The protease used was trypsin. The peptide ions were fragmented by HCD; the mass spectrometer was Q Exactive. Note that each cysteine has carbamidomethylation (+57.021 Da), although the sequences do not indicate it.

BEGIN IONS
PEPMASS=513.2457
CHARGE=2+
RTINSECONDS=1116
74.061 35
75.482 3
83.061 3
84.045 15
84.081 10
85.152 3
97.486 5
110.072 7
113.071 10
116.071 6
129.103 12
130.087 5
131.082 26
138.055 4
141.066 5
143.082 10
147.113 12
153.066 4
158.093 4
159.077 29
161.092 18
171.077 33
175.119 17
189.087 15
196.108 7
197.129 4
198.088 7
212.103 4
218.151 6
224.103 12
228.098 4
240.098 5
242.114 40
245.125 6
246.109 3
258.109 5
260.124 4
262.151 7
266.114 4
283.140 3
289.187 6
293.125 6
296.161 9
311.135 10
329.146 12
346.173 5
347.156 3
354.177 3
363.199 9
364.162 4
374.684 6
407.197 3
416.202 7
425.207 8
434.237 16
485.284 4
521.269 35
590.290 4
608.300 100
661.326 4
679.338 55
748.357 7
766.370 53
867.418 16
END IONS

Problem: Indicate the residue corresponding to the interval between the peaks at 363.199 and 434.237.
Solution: Delta = 71.038; match: alanine (A) (residue mass 71.037).

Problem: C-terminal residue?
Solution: R, that is, arginine.

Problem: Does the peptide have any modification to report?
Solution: No modification to report.

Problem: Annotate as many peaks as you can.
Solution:
* 175.119 = y1
* 262.151 = y2
* 363.199 = y3
* 434.237 = y4
* 521.269 = y5
* 608.300 = y6
* 679.338 = y7
* 766.370 = y8
* 867.418 = y9
* 159.077 = b2
* 260.124 = b3
* 347.156 = b4
* 158.093 = y1-NH3
* 245.125 = y2-NH3
* 346.173 = y3-NH3
* 590.290 = y6-H2O
* 661.326 = y7-H2O
* 748.357 = y8-H2O
* 374.684 = y8-H2O^2
* 425.207 = y9-H2O^2
* 141.066 = b2-H2O
* 242.114 = b3-H2O
* 329.146 = b4-H2O
* 131.082 = a2
* 161.092 = ST-CO internal
* 171.077 = ST-H2O internal
* 189.087 = ST internal
* 228.098 = SAS-H2O internal
* 246.109 = SAS internal
* 74.061 = immonium T

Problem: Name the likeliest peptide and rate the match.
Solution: ASTSASSATSR
Probability: 99%

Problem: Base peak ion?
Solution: The peak at m/z 608.300 belongs to y6, i.e. the last 6 residues (SSATSR), charge 1+.